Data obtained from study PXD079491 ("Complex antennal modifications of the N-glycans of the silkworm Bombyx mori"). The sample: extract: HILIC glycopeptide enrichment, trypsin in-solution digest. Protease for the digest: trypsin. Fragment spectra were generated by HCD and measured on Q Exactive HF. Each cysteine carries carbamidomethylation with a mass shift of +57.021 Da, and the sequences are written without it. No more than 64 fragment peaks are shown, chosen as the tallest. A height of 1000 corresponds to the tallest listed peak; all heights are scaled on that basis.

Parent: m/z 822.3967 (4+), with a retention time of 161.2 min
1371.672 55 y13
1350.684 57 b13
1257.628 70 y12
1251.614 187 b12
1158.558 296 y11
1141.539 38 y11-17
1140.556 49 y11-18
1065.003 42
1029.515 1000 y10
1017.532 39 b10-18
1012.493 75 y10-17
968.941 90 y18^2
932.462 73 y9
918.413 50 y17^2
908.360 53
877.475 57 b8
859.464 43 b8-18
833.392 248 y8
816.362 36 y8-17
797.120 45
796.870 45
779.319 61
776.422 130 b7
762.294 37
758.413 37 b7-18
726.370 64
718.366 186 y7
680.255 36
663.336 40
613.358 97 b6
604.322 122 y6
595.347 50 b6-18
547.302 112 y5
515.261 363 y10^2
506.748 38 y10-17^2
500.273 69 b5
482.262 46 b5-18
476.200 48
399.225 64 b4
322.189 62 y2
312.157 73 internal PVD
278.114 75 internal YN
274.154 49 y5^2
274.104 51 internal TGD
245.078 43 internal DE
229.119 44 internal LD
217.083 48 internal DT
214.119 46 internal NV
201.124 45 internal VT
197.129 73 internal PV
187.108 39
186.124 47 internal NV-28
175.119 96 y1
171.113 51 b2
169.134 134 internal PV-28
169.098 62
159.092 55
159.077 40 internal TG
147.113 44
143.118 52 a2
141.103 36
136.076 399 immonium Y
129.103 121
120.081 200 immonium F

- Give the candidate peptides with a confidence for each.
  LGLDTLYTGTTDVTGDEYNVEPVDNGPGAFR (very strong)